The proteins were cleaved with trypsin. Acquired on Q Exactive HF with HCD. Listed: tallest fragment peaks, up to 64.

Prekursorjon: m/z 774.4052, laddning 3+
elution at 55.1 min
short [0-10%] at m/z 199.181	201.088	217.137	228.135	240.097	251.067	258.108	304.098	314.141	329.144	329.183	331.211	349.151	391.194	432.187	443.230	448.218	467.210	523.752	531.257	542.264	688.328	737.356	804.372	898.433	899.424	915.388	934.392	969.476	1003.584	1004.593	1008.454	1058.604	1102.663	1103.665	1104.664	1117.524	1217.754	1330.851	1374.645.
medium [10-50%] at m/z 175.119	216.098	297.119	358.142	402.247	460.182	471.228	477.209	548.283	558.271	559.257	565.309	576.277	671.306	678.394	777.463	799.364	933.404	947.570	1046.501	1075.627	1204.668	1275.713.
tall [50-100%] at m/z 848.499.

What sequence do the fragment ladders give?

Precursor neutral mass is 2320.194 Da (m/z 774.4052, charge state 3+).

Series: y; read from: C-terminus; start: water plus a proton (19.018):
y1 175.119: +156.101 = R
y(n) 331.211: +156.092 = tentatively R, or G + V, order unknown
y(n) 402.247: +71.036 = A
y(n) 565.309: +163.062 = Y
y(n) 678.394: +113.085 = L/I
y(n) 777.463: +99.069 = V
y(n) 848.499: +71.036 = A
y(n) 947.570: +99.071 = V
y(n) 1075.627: +128.057 = Q
y(n) 1204.668: +129.041 = E
y(n) 1275.713: +71.045 = A
Last y ion to whole peptide (MH+): 1045.49 = a stretch that the mass alone does not identify

From a start of one proton (1.007), the b ions read from the N-terminal end:
b(n) 477.209: +476.202 = a stretch that the mass alone does not identify
b(n) 576.277: +99.068 = V
b(n) 804.372: +228.095 = tentatively D + L/I, or E + V, or M + P, or N + N, order unknown
b(n) 933.404: +129.032 = E
b(n) 1046.501: +113.097 = L/I
b(n) 1117.524: +71.023 = A
b(n) 1374.645: +257.121 = tentatively A + W, or E + K, or E + Q, order unknown

Reading, N- to C-terminus: [gap 476.202]V[gap 228.095]ELAEQVAVLYA[gap 156.092]R (unresolved stretches are given as masses). Read L as L or I.

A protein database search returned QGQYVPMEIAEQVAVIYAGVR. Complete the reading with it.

QGQY accounts for the 476.202 gap (calc. 476.202).
PM accounts for the 228.095 gap (calc. 228.093).
GV accounts for the 156.092 gap (calc. 156.090).
Total: 2320.189 Da calculated, 2320.194 Da from the precursor.

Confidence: 99%
Ions assigned:
175.12 y1
201.09 internal AE
228.14 internal QV
240.10 internal EQ-H2O
258.11 internal EQ
297.12 b3-NH3
329.14 internal AEQ
331.21 y3
349.15 internal GQY
358.14 internal PME
402.25 y4
448.22 internal GQYV
460.18 b4-NH3
471.23 internal PMEI
477.21 b4
542.26 internal PMEIA
548.28 y5-NH3
558.27 b5-H2O
559.26 b5-NH3
565.31 y5
576.28 b5
671.31 internal PMEIAE
678.39 y6
777.46 y7
804.37 b7
848.50 y8
933.40 b8
947.57 y9
1046.50 b9
1058.60 y10-NH3
1075.63 y10
1117.52 b10
1204.67 y11
1275.71 y12
1374.65 b12